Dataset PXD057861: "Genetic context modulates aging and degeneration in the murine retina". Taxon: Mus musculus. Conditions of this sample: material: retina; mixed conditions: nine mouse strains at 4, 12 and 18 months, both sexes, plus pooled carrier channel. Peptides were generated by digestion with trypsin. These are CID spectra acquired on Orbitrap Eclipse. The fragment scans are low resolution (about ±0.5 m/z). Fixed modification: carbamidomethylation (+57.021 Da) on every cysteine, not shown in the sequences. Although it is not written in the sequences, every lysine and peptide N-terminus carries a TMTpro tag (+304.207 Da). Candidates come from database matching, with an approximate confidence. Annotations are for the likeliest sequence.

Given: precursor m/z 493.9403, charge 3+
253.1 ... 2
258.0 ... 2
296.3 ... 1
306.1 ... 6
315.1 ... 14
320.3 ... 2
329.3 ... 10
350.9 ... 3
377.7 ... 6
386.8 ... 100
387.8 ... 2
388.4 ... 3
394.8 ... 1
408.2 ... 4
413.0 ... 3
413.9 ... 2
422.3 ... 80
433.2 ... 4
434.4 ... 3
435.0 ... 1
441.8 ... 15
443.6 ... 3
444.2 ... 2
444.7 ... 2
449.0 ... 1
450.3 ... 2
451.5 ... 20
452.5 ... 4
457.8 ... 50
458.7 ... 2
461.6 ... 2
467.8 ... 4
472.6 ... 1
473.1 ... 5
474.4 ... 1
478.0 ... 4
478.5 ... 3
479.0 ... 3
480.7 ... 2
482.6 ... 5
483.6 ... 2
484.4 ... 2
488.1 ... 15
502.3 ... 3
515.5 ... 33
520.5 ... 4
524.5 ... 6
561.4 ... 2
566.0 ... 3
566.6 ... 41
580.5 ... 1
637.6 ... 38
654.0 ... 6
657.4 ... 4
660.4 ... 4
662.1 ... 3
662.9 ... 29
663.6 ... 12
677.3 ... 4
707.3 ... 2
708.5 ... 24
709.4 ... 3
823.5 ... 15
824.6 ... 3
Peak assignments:
y(6)-H2O+++ 315.1
b(3)++ 329.3
b(4)++ 386.8
b(5)++ 422.3
y(1) 451.5
y(1) M+1 452.5
b(6)++ 457.8
precursor-H2O+++ 488.1
b(7)++ 515.5
b(2) 520.5
y(7)++ 524.5
y(2) 566.6
y(3) 637.6
b(3) 657.4
y(4) 708.5
y(4) M+1 709.4
y(5) 823.5
y(5) M+1 824.6
Rank 1: QSHDAADK, confident, 99%
PTMs: only the fixed ones | Elemental formula: C50[13C]14H104N14[15N]4O21 | Calculated monoisotopic mass: 1478.7975 Da | Precursor error: +1.1 ppm | Bond coverage: 7 of 7 | Neutral mass: 1478.799 Da